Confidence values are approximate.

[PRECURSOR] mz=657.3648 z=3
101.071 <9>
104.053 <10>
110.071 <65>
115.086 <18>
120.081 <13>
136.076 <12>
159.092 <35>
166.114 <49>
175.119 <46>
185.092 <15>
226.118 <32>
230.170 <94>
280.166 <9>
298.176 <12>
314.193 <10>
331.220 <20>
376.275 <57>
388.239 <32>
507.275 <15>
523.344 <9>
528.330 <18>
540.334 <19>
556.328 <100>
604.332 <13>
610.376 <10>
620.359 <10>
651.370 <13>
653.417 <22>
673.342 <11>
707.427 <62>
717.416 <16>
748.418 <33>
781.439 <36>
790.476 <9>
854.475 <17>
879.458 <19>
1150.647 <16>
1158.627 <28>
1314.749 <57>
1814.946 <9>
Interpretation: (+229.16)-GTPAPQISWIFPDRR (90%)
Modifications: a TMT 6/10/11-plex tag on the N-terminus
Calculated monoisotopic mass: 1969.0737 Da
Mass error: -0.6 ppm
Matched intensity: 44%
Cleavages seen: 5 of 14
Protein match: Matrix-remodeling-associated protein 5 (MXRA5, Q9NR99)
Taxon: Homo sapiens
Precursor neutral mass: 1969.073 Da
Order taken from the database: G1-T2, P3-A4, P5-Q6, I7-D13
What each peak is: y1 at 175.119; y2 at 331.220; y2^2+ at 166.114; b2 at 388.239; b4 at 556.328; b6 at 781.439; y2-17 at 314.193; y5-17 at 673.342; a4 at 528.330; immonium Q at 101.071; immonium F at 120.081; immonium W at 159.092; whole tag at 230.170

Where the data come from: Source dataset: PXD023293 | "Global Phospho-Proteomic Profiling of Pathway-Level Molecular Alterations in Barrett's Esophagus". Sample: Homo sapiens. Sample details: material: esophageal biopsy; multiplexed: Barrett's esophagus, paired adjacent normal and non-Barrett's control biopsies. Enzyme: trypsin. Mass spectrometer used: Q Exactive HF-X. The software merged each recognised isotope cluster into one peak at charge 1.